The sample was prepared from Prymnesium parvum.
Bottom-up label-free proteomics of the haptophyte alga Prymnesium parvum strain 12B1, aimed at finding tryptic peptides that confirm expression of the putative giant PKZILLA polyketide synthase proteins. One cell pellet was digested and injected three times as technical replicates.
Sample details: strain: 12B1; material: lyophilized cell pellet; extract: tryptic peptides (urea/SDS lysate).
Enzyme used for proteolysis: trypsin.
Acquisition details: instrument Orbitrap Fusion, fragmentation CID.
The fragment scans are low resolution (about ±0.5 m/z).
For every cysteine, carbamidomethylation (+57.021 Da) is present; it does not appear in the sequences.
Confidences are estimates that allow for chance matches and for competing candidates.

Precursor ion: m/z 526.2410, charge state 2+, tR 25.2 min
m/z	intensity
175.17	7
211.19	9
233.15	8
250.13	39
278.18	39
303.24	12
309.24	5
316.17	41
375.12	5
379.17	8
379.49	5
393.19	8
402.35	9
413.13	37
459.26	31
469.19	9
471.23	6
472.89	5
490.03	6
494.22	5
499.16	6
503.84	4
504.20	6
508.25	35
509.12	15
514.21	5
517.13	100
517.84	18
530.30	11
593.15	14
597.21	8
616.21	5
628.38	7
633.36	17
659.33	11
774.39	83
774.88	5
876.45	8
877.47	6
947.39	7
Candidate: NYDEAGVQR
Estimated confidence: firm
Modifications: none
Molecular formula: C43H66N14O17
Theoretical neutral mass: 1050.4730 Da
Precursor error: -5.3 ppm
Matched intensity: 61%
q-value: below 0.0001
Protein's organism: Prymnesium parvum
Residues whose order the peaks leave open: none
Peak assignments:
175.17	7	y1+
211.19	9	?
233.15	8	?
250.13	39	a2+
278.18	39	b2+
303.24	12	y2+
309.24	5	?
316.17	41	?
375.12	5	b3-H2O+
379.17	8	?
379.49	5	?
393.19	8	b3+
402.35	9	y3+
413.13	37	?
459.26	31	y4+
469.19	9	y8++
471.23	6	?
472.89	5	?
490.03	6	?
494.22	5	a4+
499.16	6	?
503.84	4	?
504.20	6	b4-H2O+
508.25	35	?
509.12	15	?
514.21	5	?
517.13	100	prec-H2O++
517.84	18	?
530.30	11	y5+
593.15	14	b5+
597.21	8	?
616.21	5	?
628.38	7	?
633.36	17	b6-NH3+
659.33	11	y6+
774.39	83	y7+
774.88	5	?
876.45	8	?
877.47	6	?
947.39	7	?